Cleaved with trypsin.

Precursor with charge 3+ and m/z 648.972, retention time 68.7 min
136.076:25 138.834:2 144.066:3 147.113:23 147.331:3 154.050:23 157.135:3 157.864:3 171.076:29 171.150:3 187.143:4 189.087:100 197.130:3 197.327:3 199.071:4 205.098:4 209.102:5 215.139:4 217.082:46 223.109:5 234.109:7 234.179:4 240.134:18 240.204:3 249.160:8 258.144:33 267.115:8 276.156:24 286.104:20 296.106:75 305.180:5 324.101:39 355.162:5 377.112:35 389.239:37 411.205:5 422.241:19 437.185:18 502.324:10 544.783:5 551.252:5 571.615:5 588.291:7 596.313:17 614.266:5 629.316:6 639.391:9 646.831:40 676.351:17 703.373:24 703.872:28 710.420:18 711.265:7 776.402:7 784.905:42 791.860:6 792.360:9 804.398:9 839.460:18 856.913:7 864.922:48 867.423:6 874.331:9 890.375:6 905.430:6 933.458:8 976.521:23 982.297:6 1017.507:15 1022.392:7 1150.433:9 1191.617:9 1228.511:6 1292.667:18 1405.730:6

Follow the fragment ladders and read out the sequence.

The precursor ion (m/z 648.972, charge 3+) has a neutral mass of 1943.894 Da.

From a start of water plus a proton (19.018), the y ions read from the C-terminal end:
y1 147.113: +128.095 = K
y2 276.156: +129.043 = E
y3 389.239: +113.083 = L/I
y4 502.324: +113.085 = L/I
y5 639.391: +137.067 = H
y6 710.420: +71.029 = A
y7 839.460: +129.040 = E
y8 976.521: +137.061 = H
y10 1191.617: +215.096 = perhaps N + T, or Q + S (order unknown)
y11 1292.667: +101.050 = T
Step from the last y ion to MH+: 652.23 = a gap, not read here

b ladder (N-terminus first), start = proton (1.007):
b2 217.082: +216.075 = perhaps D + T, or E + S (order unknown)
b3 377.112: +160.030 = C(+57.02)

Across the two ladders, b 377.112 to the complement of y 1292.667: 276.13 = perhaps E + F, or L/I + Y (order unknown)

Partial sequence: (216.075 Da)C(cam)(276.13 Da)T(215.096 Da)HEAHLLEK. I and L are not distinguished.

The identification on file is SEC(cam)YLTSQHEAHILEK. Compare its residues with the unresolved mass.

216.075 = SE (calculated 216.075)
276.13 = YL (calculated 276.147)
215.096 = SQ (calculated 215.091)
Peptide mass: 1943.905 Da (calculated).

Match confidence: high, 90%
Ion assignments: 147.113 y1 | 276.156 y2 | 389.239 y3 | 502.324 y4 | 639.391 y5 | 710.420 y6 | 839.460 y7 | 976.521 y8 | 1191.617 y10 | 596.313 y10++ | 1292.667 y11 | 646.831 y11++ | 1405.730 y12 | 703.373 y12++ | 784.905 y13++ | 864.922 y14++ | 217.082 b2 | 377.112 b3 | 258.144 y2-H2O | 776.402 y13-NH3++ | 199.071 b2-H2O | 189.087 a2 | 187.143 int. LT-CO | 197.130 int. LT-H2O | 209.102 int. AH | 215.139 int. LT | 296.106 int. C(cam)Y-CO | 324.101 int. C(cam)Y | 437.185 int. C(cam)YL | 136.076 Imm-Y | 703.872 y12++ isotope